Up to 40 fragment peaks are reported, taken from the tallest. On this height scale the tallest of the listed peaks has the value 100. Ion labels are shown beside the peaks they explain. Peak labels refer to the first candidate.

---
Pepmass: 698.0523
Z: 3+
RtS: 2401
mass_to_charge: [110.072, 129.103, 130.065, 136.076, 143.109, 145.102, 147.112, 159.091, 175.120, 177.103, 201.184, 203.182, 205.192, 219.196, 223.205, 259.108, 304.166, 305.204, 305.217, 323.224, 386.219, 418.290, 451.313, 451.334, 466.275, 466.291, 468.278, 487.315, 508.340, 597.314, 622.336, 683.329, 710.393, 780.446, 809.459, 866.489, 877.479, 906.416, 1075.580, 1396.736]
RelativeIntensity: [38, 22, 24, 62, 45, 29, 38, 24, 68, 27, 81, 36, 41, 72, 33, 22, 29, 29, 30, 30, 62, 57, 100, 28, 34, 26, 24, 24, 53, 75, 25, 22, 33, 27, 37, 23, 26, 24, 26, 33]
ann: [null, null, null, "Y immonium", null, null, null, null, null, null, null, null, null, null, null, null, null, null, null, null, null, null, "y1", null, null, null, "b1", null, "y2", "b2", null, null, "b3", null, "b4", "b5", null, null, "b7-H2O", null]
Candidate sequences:
* (itraq8)-YEIVGNLGEGTFGK(itraq8) [confident]
Monoisotopic mass: 2091.1462 Da | Precursor error: -5.3 ppm | Source protein: dual-specificity kinase (CLK3, A0ABI7Z013) | Protein positions: 156-169 | Organism: Felis catus | Neutral mass: 2091.135 Da

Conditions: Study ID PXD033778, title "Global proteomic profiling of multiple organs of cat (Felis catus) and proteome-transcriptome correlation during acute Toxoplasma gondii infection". The sample was prepared from Felis catus. Experimental condition: time: 7 days post-infection. Peptides were produced with trypsin as the protease. Instrument = TripleTOF 5600.